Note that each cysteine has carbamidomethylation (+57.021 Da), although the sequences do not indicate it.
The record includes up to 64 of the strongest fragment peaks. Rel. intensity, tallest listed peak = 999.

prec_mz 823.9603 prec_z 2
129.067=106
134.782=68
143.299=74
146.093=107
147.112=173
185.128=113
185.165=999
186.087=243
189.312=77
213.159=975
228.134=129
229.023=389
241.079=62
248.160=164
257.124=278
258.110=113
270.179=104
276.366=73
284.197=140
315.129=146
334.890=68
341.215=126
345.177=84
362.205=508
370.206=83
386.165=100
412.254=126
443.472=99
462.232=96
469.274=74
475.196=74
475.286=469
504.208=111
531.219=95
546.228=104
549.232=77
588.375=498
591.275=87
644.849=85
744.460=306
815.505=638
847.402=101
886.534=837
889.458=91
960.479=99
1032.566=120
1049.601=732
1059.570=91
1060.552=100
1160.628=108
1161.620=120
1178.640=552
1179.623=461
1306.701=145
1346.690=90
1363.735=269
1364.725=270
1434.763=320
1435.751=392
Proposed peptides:
1. VLAGQEYAAK[+27.9949]IINTK [90%]
Modifications: formylation on K10
Molecular formula: C74H123N19O23
Bond coverage: 13 of 14
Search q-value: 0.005
Source protein: Calcium/calmodulin-dependent protein kinase type II subunit alpha (CAMK2A, Q9UQM7)
Species: Homo sapiens
Precursor neutral mass: 1645.906 Da
Order not fixed by the main ion series: V1-L2
Interpreted peaks:
129.067=106 = AG internal
134.782=68 = ?
143.299=74 = ?
146.093=107 = ?
147.112=173 = y1
185.128=113 = LA internal
185.165=999 = a2
186.087=243 = GQ internal
189.312=77 = ?
213.159=975 = b2
228.134=129 = AK[+27.9949] internal
229.023=389 = ?
241.079=62 = ?
248.160=164 = y2
257.124=278 = AGQ internal
258.110=113 = QE internal
270.179=104 = K[+27.9949]I internal
276.366=73 = ?
284.197=140 = b3
315.129=146 = GQE internal
334.890=68 = ?
341.215=126 = b4
345.177=84 = y3-17
362.205=508 = y3
370.206=83 = LAGQ internal
386.165=100 = AGQE internal
412.254=126 = AAK[+27.9949]I internal
443.472=99 = ?
462.232=96 = YAAK[+27.9949] internal
469.274=74 = b5
475.196=74 = ?
475.286=469 = y4
504.208=111 = ?
531.219=95 = ?
546.228=104 = ?
549.232=77 = ?
588.375=498 = y5
591.275=87 = ?
644.849=85 = y11-18^2+
744.460=306 = y6
815.505=638 = y7
847.402=101 = ?
886.534=837 = y8
889.458=91 = ?
960.479=99 = ?
1032.566=120 = y9-17
1049.601=732 = y9
1059.570=91 = ?
1060.552=100 = ?
1160.628=108 = y10-18
1161.620=120 = y10-17
1178.640=552 = y10
1179.623=461 = ?
1306.701=145 = y11
1346.690=90 = y12-17
1363.735=269 = y12
1364.725=270 = ?
1434.763=320 = y13
1435.751=392 = ?

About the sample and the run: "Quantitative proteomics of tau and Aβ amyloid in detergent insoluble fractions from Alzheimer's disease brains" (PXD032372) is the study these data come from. Sample from Homo sapiens. Experimental condition: material: frontal cortex; clinical group: Alzheimer's disease. Cleaved with trypsin. The peptide ions were fragmented by HCD; the mass spectrometer was Orbitrap Eclipse.